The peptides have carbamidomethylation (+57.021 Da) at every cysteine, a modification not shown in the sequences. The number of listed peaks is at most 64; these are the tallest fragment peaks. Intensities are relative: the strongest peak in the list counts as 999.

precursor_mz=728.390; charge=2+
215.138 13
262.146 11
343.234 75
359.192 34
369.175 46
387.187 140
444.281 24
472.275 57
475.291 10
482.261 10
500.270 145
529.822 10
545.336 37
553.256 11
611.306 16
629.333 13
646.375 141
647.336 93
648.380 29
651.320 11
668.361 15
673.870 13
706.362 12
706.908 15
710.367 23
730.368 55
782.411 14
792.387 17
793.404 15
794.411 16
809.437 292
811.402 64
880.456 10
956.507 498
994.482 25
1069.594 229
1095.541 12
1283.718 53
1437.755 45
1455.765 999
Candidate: DGK[hydroxyisobutyryl]IFYTTTPVK
Match confidence: probable, 90%
Next best: none found
Modifications: hydroxyisobutyrylation on K3; Formula: C68H106N14O21; Calculated monoisotopic mass: 1454.7657 Da; Bond coverage: 7 of 11; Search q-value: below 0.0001; Order not fixed by the main ion series: D1-G2, P10-K12
Peak assignments: precursor 1455.765, y8 956.507, y7 809.437, y9 1069.594, b4 500.270, y6 646.375, b3 387.187, b5 647.336, y3 343.234, a4 472.275, y10 1283.718, b3-H2O 369.175, a3 359.192, b8-H2O 994.482, y4 444.281, b6-H2O 792.387, b5-H2O 629.333, b9-H2O 1095.541, b4-H2O 482.261, int. K[hydroxyisobutyryl]IF 475.291

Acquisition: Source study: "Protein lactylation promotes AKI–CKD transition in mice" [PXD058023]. The sample was taken from Mus musculus. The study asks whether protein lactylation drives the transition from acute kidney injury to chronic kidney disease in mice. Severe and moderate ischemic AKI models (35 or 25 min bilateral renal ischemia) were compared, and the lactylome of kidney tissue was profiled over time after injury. Experimental condition: material: kidney. Protease used: trypsin. The instrument in this experiment was timsTOF Pro. The peak lists were processed by MaxQuant, which moves fragments of known charge to their 1+ m/z.